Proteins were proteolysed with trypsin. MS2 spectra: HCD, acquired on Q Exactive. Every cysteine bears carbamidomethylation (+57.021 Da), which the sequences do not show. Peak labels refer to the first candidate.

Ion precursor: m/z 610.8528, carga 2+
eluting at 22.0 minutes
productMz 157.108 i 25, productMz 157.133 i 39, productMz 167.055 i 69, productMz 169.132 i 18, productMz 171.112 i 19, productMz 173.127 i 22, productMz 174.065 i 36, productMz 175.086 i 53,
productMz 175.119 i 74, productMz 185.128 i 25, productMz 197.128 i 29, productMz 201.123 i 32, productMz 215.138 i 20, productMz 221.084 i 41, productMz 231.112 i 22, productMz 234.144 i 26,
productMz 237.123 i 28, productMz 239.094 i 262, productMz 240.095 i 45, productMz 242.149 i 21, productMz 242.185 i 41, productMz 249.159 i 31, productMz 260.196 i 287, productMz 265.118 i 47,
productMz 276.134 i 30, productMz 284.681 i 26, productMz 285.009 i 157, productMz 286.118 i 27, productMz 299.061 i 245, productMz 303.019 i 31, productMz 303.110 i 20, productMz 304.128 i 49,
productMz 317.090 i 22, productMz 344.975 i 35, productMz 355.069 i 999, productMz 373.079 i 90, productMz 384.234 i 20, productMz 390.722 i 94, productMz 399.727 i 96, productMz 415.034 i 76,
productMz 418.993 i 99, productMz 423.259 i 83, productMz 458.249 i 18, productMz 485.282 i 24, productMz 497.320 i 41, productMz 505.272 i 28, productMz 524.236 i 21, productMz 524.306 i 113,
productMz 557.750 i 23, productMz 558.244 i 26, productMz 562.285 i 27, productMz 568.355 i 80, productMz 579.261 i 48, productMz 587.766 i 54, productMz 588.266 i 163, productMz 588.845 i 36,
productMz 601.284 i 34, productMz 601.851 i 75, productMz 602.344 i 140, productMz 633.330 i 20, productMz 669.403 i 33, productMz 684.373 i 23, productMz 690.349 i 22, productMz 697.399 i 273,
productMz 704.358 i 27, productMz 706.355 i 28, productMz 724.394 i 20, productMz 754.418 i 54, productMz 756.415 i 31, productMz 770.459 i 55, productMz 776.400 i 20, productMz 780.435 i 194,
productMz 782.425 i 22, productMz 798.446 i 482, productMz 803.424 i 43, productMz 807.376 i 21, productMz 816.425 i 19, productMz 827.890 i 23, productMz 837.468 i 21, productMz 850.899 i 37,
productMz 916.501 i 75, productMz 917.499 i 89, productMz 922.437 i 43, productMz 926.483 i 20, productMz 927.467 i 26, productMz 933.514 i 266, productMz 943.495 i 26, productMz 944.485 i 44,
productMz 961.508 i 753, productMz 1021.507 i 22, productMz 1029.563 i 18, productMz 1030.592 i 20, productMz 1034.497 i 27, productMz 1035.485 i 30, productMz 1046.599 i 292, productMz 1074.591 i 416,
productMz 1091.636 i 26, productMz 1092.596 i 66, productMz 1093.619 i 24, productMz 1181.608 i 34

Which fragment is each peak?
260.196 y2; 423.259 y3; 524.306 y4; 837.468 y7; 384.234 b3; 497.320 b4; 568.355 b5; 284.681 b5++; 697.399 b6; 798.446 b7; 399.727 b7++; 961.508 b8; 1074.591 b9; 242.185 y2-H2O; 780.435 b7-H2O; 390.722 b7-H2O++; 943.495 b8-H2O; 944.485 b8-NH3; 669.403 a6; 933.514 a8; 1046.599 a9; 601.851 prec-H2O++; 602.344 prec-NH3++; 157.133 int. LA-CO; 185.128 int. LA; 237.123 int. TY-CO; 242.149 int. QL; 265.118 int. TY

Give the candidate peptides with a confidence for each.
RVQLAETYLK
Match confidence: high, 99%

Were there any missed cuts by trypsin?
1 found, after R1.

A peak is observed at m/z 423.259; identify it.
For m/z 423.259, the assignment is y3: the last 3 residues (YLK), charge 1+.

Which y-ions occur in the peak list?
y2, y3, y4 and y7.